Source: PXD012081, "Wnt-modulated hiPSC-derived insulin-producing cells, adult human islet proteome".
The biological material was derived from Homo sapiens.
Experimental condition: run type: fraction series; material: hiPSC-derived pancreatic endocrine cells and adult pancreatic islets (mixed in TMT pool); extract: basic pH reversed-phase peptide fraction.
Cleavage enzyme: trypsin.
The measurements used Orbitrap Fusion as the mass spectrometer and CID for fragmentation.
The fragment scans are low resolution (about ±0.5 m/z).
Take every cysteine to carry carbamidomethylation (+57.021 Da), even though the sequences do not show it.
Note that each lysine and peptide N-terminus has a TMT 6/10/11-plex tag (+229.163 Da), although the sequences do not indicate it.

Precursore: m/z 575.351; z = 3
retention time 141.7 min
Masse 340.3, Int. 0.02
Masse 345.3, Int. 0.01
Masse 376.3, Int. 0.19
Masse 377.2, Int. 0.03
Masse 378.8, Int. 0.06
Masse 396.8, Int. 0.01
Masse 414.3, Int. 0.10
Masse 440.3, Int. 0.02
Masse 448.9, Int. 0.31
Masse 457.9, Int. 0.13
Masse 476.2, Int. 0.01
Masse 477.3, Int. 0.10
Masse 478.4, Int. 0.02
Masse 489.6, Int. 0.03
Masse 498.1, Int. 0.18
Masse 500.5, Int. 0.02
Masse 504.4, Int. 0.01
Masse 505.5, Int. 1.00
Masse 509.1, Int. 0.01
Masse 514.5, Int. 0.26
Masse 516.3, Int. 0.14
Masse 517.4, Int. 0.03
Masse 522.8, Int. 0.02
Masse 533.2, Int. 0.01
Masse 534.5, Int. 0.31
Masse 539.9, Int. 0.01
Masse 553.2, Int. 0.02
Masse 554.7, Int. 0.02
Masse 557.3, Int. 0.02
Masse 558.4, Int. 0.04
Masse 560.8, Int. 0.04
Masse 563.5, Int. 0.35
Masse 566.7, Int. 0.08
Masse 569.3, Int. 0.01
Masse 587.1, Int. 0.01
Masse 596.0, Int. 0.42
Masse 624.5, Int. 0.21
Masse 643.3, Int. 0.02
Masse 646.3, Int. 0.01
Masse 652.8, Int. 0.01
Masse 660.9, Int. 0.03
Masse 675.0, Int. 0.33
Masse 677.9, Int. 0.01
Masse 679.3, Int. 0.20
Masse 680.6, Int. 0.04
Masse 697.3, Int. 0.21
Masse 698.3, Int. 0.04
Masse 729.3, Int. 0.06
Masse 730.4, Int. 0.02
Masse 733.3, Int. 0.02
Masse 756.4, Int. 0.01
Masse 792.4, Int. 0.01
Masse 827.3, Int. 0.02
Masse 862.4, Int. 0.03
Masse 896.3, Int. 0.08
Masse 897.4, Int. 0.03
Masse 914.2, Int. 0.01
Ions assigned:
- 376.3: y1+
- 477.3: y2+
- 534.5: y3+
- 697.3: y4+
- 378.8: b6++
- 414.3: b7++
- 457.9: b8++
- 514.5: b9++
- 596.0: b10++
- 624.5: b11++
- 675.0: b12++
- 516.3: y3-H2O+
- 679.3: y4-H2O+
- 505.5: b9-H2O++
- 448.9: b8-H2O++ or y6++
- 377.2: y1+ isotope
- 478.4: y2+ isotope
- 517.4: y3-H2O+ isotope
- 698.3: y4+ isotope
Proposed peptides:
1) AAVTALASLYGTK [very high, 99%]
Formula: C73[13C]8H136N16[15N]2O22; Monoisotopic mass: 1723.0286 Da; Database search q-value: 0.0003; Precursor neutral mass: 1723.031 Da; Stretches of unproven order: A1-L6